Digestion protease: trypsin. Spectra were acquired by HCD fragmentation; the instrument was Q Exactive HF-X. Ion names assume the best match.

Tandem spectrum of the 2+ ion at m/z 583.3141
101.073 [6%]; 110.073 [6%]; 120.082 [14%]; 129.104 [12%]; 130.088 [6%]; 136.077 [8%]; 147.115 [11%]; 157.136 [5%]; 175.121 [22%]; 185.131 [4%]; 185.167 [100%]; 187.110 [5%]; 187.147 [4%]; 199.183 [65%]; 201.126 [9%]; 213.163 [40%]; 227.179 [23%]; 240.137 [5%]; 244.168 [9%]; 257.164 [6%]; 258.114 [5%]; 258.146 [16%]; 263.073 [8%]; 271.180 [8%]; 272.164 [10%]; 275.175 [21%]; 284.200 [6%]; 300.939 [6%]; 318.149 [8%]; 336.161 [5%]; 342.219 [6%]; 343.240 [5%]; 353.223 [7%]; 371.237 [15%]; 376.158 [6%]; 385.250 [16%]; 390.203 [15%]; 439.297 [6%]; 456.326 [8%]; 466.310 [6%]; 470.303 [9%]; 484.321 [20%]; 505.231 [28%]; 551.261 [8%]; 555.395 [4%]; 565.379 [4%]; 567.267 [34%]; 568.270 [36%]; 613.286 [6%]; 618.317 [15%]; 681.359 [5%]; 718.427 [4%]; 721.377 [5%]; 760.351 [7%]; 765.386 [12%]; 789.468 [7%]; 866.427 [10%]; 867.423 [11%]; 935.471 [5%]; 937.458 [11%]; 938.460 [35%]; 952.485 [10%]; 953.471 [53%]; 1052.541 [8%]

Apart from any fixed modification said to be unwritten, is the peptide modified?
Yes. Mods: deamidation on N7.

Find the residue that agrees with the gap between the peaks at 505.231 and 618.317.
For a gap of 113.086, the match is leucine or isoleucine (L/I), with residue mass 113.084.

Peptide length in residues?
10 residues in total.

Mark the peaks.
147.115 → y1 +K
275.175 → y2 +Q
390.203 → y3 +D
505.231 → y4 +N[+0.9840]
618.317 → y5 +L
765.386 → y6 +F
953.471 → y8 +ST
1052.541 → y9 +V
213.163 → b2 +IV
129.104 → y1-H2O
130.088 → y1-NH3
257.164 → y2-H2O
258.146 → y2-NH3
185.167 → a2
318.149 → internal STF-H2O
336.161 → internal STF
101.073 → Imm-Q
120.082 → Imm-F

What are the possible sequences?
1. IVSTFLN[+0.9840]DQK (near certain)

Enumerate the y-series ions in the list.
y1, y2, y3, y4, y5, y6, y8 and y9.

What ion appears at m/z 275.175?
Identity of m/z 275.175: y2 - the last 2 residues (QK), charge 1+.